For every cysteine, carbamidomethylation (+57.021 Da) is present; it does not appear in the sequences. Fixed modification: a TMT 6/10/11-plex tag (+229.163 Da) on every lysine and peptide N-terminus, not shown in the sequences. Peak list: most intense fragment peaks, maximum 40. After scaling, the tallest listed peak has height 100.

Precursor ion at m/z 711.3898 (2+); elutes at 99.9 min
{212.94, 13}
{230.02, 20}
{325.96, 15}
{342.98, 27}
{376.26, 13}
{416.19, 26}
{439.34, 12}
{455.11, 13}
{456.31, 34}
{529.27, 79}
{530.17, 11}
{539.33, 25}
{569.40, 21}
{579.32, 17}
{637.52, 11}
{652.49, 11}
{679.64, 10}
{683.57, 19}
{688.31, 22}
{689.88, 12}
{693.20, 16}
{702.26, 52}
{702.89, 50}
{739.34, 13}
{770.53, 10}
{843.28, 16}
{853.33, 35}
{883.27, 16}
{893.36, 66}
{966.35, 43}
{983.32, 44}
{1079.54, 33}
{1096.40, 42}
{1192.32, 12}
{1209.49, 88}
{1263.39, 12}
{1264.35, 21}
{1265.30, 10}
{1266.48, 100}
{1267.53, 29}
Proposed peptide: WIPQNDLLGH (uncertain) / WLPQNDLLGH (uncertain)
The I/L forms fit the peaks equally well.
Peak labels, taking the likeliest candidate:
- y(2), 212.94
- y(3), 325.96
- y(4), 439.34
- y(8), 893.36
- b(1), 416.19
- b(2), 529.27
- b(6), 983.32
- b(7), 1096.40
- b(8), 1209.49
- b(9), 1266.48
- b(6)-NH3, 966.35
- p-H2O++, 702.26
- b(2) iso1, 530.17
- b(9) iso1, 1267.53

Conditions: Source organism: Mus musculus. Recorded for this sample: material: jejunal tissue. The sample was digested using trypsin. Instrument = Orbitrap Fusion Lumos; fragmentation = CID. The fragment scans are low resolution (about ±0.5 m/z).